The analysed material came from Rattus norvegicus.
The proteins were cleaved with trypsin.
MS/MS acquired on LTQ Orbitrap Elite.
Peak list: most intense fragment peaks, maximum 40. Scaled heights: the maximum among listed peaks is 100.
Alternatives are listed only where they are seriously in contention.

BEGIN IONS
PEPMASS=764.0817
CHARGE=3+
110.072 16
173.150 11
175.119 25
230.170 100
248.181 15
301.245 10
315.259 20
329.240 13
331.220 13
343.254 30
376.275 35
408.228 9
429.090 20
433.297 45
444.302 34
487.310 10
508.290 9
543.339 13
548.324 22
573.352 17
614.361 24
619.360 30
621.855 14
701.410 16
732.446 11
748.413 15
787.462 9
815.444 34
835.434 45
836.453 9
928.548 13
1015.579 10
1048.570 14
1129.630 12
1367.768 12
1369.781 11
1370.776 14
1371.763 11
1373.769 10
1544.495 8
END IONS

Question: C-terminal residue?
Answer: Lysine, symbol K.

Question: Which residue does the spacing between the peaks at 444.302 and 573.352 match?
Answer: The peaks are 129.050 apart, matching glutamate (E) with residue mass 129.043.

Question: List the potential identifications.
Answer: (tmt)-TIEQNLSNINVSEADGK(tmt)
Est. probability: 0.99

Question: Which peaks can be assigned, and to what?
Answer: y1 = 376.28; y2 = 433.30; y3 = 548.32; y4 = 619.36; y5 = 748.41; y6 = 835.43; b1 = 331.22; b2 = 444.30; b3 = 573.35; b4 = 701.41; b5 = 815.44; b7 = 1015.58; tag ion = 230.17

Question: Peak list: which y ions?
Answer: y1, y2, y3, y4, y5 and y6.

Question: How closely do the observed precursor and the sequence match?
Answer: m/z calculated: 764.0812. Resulting error: +0.6 ppm.

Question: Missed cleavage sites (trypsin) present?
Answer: Count: 0.

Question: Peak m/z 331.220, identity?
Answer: m/z 331.220: b1, the first residue (T), charge 1+.